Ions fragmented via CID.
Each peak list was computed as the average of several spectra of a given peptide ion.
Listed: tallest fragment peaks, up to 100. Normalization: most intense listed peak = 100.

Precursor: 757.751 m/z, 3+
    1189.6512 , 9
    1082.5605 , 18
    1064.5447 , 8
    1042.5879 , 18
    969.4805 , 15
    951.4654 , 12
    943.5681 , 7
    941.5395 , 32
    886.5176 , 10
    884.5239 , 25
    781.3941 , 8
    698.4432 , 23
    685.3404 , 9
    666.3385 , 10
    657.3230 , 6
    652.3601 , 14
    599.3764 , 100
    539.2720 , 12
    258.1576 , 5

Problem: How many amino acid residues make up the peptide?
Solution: It contains 21 residues.

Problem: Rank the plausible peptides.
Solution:
1) SPSPGLLESTIFTGWVPTLLR (0.99)

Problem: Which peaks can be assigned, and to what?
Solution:
- 539.2720: b6
- 599.3764: y5
- 652.3601: b7
- 698.4432: y6
- 781.3941: b8
- 884.5239: y7
- 941.5395: y8
- 951.4654: b10-18
- 1042.5879: y9
- 1064.5447: b11-18
- 1082.5605: b11
- 1189.6512: y10

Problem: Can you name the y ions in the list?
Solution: y5, y6, y7, y8, y9 and y10.

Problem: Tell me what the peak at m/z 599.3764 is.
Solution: The ion y5 gives the peak at m/z 599.3764; it corresponds to the last 5 residues (PTLLR), charge 1+.

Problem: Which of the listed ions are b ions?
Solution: b6, b7, b8 and b11.

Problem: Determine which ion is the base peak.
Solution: Ion y5 is the peak at m/z 599.3764: the last 5 residues (PTLLR), charge 1+.